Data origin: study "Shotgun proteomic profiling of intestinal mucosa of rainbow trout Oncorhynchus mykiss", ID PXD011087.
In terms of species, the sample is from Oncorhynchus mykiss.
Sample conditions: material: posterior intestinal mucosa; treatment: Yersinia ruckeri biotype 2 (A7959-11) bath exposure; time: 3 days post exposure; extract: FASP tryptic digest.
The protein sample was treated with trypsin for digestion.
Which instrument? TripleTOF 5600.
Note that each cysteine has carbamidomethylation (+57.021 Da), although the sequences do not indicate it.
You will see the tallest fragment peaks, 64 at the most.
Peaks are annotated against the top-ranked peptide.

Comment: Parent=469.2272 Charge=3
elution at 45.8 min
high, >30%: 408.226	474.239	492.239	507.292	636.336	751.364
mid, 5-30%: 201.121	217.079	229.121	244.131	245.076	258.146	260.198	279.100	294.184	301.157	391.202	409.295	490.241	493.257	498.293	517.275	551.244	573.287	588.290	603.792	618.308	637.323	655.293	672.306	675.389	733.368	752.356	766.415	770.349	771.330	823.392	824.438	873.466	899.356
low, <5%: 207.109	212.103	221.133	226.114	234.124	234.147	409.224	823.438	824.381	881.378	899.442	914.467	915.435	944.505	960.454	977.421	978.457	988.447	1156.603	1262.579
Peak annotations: y2 +FK at 294.184; y3 +N at 408.226; y4 +V at 507.292; y5 +E at 636.336; y6 +D at 751.364; b2 +KD at 244.131; b3 +F at 391.202; b4 +T at 492.239; b6 +YD at 770.349; b2-H2O at 226.114; b4-H2O at 474.239; b7-H2O at 881.378; internal EV at 229.121; internal DE at 245.076; internal YD at 279.100
Sequences that fit:
* KDFTYDEVNFK, probability 99%
Monoisotopic mass: 1404.6561 Da; Intensity explained: 57%; Bonds covered: 8 of 10; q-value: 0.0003; Observed mass: 1404.660 Da